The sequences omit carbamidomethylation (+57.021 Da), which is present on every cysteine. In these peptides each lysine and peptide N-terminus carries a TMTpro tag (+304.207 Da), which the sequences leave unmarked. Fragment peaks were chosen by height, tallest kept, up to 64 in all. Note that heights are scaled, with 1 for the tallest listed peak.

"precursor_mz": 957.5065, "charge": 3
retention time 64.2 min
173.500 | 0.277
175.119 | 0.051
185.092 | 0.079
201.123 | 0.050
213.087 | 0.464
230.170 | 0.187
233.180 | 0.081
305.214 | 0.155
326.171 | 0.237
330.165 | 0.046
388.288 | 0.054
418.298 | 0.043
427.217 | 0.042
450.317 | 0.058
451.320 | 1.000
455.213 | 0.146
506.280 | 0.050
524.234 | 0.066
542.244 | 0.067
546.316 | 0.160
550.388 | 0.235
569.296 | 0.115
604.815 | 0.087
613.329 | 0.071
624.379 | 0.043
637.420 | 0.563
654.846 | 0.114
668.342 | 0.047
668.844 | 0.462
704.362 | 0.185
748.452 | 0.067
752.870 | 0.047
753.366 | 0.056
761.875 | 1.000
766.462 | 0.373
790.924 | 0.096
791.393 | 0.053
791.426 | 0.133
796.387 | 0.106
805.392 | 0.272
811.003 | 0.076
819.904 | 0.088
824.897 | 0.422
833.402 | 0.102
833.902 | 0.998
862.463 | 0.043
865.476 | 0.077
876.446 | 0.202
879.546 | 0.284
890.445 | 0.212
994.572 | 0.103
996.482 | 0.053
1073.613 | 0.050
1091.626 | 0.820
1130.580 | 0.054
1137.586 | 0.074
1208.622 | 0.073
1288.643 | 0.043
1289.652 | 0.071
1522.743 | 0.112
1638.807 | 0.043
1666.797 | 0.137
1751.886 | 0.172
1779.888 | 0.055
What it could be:
1. YRPASEEAQADSGIPDLESVK | confident
PTMs: only the fixed ones
Precursor error: +0.8 ppm
Intensity explained: 81%
Backbone bonds with an ion: 15 of 20
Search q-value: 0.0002
Source protein: Rho guanine nucleotide exchange factor 12 (Arhgef12, Q5BMA6)
Species: Rattus norvegicus
Precursor neutral mass: 2869.498 Da
Fragment matches:
| m/z | ion |
|---|---|
| 185.09 | internal PD-CO |
| 213.09 | internal PD |
| 305.21 | intact tag |
| 326.17 | internal IPD |
| 330.17 | internal LES |
| 451.32 | y1 |
| 455.21 | internal PDLE |
| 542.24 | internal PDLES |
| 546.32 | y7(2+) |
| 550.39 | y2 |
| 569.30 | b7(2+) |
| 604.82 | b8(2+) |
| 624.38 | b2 |
| 637.42 | y3 |
| 668.84 | b9(2+) |
| 704.36 | b10(2+) |
| 748.45 | y4-H2O |
| 752.87 | b11-H2O(2+) |
| 753.37 | b11-NH3(2+) |
| 761.88 | b11(2+) |
| 766.46 | y4 |
| 796.39 | b12-H2O(2+) |
| 805.39 | b12(2+) |
| 824.90 | b13-H2O(2+) |
| 833.90 | b13(2+) |
| 879.55 | y5 |
| 890.45 | b14(2+) |
| 994.57 | y6 |
| 996.48 | b16(2+) |
| 1073.61 | y7-H2O |
| 1091.63 | y7 |
| 1137.59 | b7 |
| 1208.62 | b8 |
| 1522.74 | b11 |
| 1638.81 | a13 |
| 1666.80 | b13 |
| 1751.89 | a14 |
| 1779.89 | b14 |

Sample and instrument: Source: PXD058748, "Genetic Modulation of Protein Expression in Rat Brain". The sample was taken from Rattus norvegicus. Sample conditions: material: whole brain. Digestion enzyme: trypsin. The instrument was Orbitrap Fusion, and the fragmentation method was HCD.